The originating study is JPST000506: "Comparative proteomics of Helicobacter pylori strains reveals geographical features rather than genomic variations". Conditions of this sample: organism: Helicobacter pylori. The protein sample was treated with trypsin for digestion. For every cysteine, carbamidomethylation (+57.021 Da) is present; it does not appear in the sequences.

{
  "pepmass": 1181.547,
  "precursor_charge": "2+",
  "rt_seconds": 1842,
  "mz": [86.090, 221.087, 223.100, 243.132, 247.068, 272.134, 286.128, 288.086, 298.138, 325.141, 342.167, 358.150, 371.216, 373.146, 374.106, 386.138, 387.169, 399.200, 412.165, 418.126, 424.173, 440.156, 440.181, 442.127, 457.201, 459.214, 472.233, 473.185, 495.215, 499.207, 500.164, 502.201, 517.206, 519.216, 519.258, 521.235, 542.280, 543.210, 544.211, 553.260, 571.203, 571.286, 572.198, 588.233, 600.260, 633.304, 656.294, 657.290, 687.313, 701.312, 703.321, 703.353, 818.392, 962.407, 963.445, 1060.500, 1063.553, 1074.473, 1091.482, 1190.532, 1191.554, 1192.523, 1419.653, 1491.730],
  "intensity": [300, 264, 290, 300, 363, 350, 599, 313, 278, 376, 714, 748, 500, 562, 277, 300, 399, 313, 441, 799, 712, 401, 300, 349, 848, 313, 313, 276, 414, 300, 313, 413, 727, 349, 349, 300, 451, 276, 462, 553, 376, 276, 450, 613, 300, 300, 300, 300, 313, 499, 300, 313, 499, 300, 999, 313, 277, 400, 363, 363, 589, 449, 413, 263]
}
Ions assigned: 633.304 [y5] | 963.445 [y9] | 1191.554 [y11] | 1419.653 [y13] | 247.068 [b2] | 418.126 [b4] | 517.206 [b5] | 588.233 [b6] | 701.312 [b7] | 502.201 [y4-H2O] | 687.313 [y6-NH3] | 1074.473 [y10-H2O] | 499.207 [b5-H2O] | 500.164 [b5-NH3] | 571.203 [b6-NH3] | 342.167 [internal GNVA] | 358.150 [internal LED]
Top candidate: MDGNVAILEDIVEGSDALSEER
Match probability: 90%
Theoretical neutral mass: 2361.1006 Da; Intensity explained: 34%; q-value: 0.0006; Precursor neutral mass: 2361.079 Da